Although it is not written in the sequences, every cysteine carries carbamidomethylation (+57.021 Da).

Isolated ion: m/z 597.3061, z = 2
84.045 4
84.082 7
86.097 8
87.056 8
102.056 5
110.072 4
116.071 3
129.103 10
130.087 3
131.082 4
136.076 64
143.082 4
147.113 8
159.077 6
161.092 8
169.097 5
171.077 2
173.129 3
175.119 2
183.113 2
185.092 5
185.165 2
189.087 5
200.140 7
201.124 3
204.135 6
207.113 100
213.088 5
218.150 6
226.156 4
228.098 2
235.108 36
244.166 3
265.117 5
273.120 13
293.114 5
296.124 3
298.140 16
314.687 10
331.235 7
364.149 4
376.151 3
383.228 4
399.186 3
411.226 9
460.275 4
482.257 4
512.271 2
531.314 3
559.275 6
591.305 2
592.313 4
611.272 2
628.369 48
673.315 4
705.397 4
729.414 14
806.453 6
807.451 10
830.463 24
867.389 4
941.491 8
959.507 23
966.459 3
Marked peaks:
  147.113 y1
  218.150 y2
  331.235 y3
  460.275 y4
  531.314 y5
  628.369 y6
  314.687 y6++
  729.414 y7
  830.463 y8
  959.507 y9
  235.108 b2
  364.149 b3
  129.103 y1-H2O
  130.087 y1-NH3
  200.140 y2-H2O
  201.124 y2-NH3
  941.491 y9-H2O
  207.113 a2
  169.097 internal PA
  265.117 internal YE-CO
  293.114 internal YE
  298.140 internal PAE
  399.186 internal TPAE
  411.226 internal PAEI
  482.257 internal PAEIA
  84.045 immonium E-H2O
  84.082 immonium K-NH3
  86.097 immonium L/I
  102.056 immonium E
  136.076 immonium Y
First choice: AYETTPAEIAK, confident, 99%
PTMs: none
Precursor error: +0.1 ppm
Explained intensity: 75%
Cleavages seen: 9 of 10
Organism: Sordaria macrospora
Order not shown by the fragments: A1-Y2

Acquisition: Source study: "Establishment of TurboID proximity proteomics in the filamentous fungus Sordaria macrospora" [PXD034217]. Source organism: Sordaria macrospora. Recorded for this sample: material: mycelium; medium: Sordaria Westergaard's medium with 50 nM biotin and 40 mg/L arginine; time: 4 days growth; treatment: biotin boost 10 µM, 30 min; extract: biotin affinity purification (Strep-Tactin). Digestion: trypsin. The mass spectrometer was Q Exactive HF. The peak lists were processed by MaxQuant, which moves fragments of known charge to their 1+ m/z.